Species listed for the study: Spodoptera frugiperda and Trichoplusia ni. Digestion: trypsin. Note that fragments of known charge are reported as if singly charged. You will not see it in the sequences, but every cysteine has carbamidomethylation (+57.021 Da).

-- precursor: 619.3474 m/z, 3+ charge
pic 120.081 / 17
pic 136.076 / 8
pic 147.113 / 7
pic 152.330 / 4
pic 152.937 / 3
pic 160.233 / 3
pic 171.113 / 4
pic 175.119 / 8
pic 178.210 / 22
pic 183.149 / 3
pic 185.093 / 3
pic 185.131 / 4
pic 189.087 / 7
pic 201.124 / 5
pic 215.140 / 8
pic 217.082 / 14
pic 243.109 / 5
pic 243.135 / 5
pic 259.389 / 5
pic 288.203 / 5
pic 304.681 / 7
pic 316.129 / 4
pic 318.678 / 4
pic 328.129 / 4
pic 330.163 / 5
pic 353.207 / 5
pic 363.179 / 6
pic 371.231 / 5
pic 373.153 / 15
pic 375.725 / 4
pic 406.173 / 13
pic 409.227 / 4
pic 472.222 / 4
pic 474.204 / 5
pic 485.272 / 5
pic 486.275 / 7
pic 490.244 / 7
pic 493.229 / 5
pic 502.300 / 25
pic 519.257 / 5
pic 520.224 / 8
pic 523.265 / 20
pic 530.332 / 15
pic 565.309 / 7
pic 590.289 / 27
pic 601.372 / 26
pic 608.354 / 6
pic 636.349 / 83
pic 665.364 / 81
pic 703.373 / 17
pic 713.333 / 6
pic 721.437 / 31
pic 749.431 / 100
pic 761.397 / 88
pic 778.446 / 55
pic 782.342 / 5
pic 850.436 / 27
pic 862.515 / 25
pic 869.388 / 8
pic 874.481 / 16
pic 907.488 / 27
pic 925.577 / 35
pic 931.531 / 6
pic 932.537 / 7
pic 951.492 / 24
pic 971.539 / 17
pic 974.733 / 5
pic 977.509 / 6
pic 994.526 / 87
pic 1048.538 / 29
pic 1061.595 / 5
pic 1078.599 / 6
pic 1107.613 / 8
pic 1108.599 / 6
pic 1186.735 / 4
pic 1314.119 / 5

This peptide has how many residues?
16 residues.

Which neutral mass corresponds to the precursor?
1855.020 Da; that is (m/z − 1.00728) times 3.

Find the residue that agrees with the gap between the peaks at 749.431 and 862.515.
The gap comes to 113.084. The residue that fits is leucine or isoleucine (L/I), residue mass 113.084.

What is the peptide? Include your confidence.
1. ALSHNLLISELYNQLK - confident, 99%

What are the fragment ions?
y1 = 147.113, y4 = 502.300, y5 = 665.364, y6 = 778.446, y7 = 907.488, y8 = 994.526, y9 = 1107.613, b2 = 185.131, b4 = 409.227, b5 = 523.265, b6 = 636.349, b6²⁺ = 318.678, b7 = 749.431, b8 = 862.515, b10 = 1078.599, y3-NH3 = 371.231, y4-NH3 = 485.272, y4-NH3²⁺ = 243.135, y8-NH3 = 977.509, b9-H2O = 931.531, b9-NH3 = 932.537, a6 = 608.354, a7 = 721.437, internal SE-CO = 189.087, internal LS = 201.124, internal SE = 217.082, internal NQ = 243.109, internal YNQ = 406.173, internal SELY = 493.229, internal LYNQ = 519.257, imm Y = 136.076

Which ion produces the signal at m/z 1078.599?
Ion: b10. m/z: 1078.599. Corresponds to the first 10 residues (ALSHNLLISE), charge 1+.

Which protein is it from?
Cullin-4A (LOC118273587, A0A9R0DXA0, Spodoptera frugiperda), residues 743 to 758 (not unique: other genes encoding it, 2).

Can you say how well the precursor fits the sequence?
By calculation the m/z is 619.3474, which means an error of 0.0 ppm.

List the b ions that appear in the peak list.
b2, b4, b5, b6, b7, b8 and b10.